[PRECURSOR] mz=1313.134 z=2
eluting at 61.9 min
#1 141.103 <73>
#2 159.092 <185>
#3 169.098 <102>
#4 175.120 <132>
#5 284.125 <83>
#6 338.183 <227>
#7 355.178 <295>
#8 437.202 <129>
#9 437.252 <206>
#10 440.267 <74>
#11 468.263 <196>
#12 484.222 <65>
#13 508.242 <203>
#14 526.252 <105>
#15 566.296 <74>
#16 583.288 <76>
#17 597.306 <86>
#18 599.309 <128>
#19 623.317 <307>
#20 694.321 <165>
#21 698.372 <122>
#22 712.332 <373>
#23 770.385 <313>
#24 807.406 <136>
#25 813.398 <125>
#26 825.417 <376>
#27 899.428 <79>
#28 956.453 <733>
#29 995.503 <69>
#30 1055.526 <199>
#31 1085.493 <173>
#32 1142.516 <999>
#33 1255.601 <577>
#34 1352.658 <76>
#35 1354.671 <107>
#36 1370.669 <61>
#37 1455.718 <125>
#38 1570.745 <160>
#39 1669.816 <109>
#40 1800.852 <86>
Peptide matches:
- ELDPAWLMVDTVIGEGEFGEVYR - high
Modified residues: none | Measured neutral mass: 2624.253 Da | Order not shown by the fragments: E1-A5
Marked peaks:
* 141.103 = int(PA-CO)
* 159.092 = imm(W)
* 169.098 = int(PA)
* 175.120 = y1+
* 284.125 = int(DPA)
* 338.183 = y2+
* 355.178 = int(PAW)
* 437.202 = b4-H2O+
* 437.252 = y3+
* 468.263 = int(PAWL)
* 508.242 = b5-H2O+
* 526.252 = b5+
* 566.296 = y4+
* 623.317 = y5+
* 694.321 = b6-H2O+
* 698.372 = int(PAWLMV)
* 712.332 = b6+
* 770.385 = y6+
* 807.406 = b7-H2O+
* 825.417 = b7+
* 899.428 = y7+
* 956.453 = b8+
* 1055.526 = b9+
* 1085.493 = y9+
* 1142.516 = y10+
* 1255.601 = y11+
* 1352.658 = b12-H2O+
* 1354.671 = y12+
* 1370.669 = b12+
* 1455.718 = y13+
* 1570.745 = y14+
* 1669.816 = b15+
* 1800.852 = y16+

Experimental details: The biological material was derived from Homo sapiens. For digestion, trypsin was used. How were the ions fragmented? By HCD.